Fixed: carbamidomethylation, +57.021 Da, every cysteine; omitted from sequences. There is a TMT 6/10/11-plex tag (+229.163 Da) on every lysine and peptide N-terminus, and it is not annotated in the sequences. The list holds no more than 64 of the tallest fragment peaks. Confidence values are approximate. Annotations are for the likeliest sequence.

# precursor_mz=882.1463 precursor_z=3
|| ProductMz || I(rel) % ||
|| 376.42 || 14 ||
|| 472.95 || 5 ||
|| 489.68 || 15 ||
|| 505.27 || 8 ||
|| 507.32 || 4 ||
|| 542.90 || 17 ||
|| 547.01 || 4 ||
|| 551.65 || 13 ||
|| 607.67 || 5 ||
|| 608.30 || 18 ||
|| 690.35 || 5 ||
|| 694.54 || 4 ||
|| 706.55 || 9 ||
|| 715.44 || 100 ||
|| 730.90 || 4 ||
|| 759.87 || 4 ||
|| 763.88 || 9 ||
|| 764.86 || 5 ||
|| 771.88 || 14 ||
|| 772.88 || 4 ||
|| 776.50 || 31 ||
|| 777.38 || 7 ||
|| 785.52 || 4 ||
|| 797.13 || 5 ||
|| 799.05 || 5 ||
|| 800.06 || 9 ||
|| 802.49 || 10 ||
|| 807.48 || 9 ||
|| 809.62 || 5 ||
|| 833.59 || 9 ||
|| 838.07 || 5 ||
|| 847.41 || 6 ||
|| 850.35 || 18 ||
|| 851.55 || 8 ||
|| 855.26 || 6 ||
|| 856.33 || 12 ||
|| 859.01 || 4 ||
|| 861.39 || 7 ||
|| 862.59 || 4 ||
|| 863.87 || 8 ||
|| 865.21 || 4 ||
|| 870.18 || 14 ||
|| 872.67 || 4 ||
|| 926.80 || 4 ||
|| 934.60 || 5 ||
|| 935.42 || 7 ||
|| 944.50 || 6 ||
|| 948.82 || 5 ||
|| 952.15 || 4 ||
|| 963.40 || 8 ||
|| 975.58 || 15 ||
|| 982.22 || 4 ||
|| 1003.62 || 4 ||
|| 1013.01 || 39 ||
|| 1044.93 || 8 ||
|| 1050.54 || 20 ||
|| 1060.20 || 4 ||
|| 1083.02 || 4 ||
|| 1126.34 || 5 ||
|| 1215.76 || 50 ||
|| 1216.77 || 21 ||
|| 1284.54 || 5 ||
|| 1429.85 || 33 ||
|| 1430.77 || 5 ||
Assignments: 715.44 y_12++, 1215.76 b_11, 1429.85 y_12, 776.50 b_6, 1216.77 b_11 iso1, 1050.54 y_7, 608.30 b_11++, 975.58 y_18-H2O++, 771.88 y_13++, 376.42 y_1, 807.48 y_14++, 706.55 y_12-H2O++, 505.27 y_2, 777.38 b_6 iso1, 944.50 b_8, 1430.77 y_12 iso1
Leading candidate: AGAFTVPASALPPAGGEESSLEK, 0.90
Elemental formula: C112[13C]8H192N26[15N]2O38 | Calculated mass: 2643.4161 Da | Error: +0.4 ppm | Intensity explained: 51% | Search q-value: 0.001 | Taxon: Paratrimastix pyriformis | Neutral mass: 2643.417 Da | Order not shown by the fragments: A1-V6, P7-A8, P12-G16, E17-L21

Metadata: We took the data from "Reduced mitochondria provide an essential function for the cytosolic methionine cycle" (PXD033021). The sample analysed here came from Paratrimastix pyriformis. Proteolysis was carried out with trypsin. Peptides were fragmented with CID and the spectra were recorded on Orbitrap Fusion. Low-resolution MS/MS; allow 0.5 m/z on fragment masses.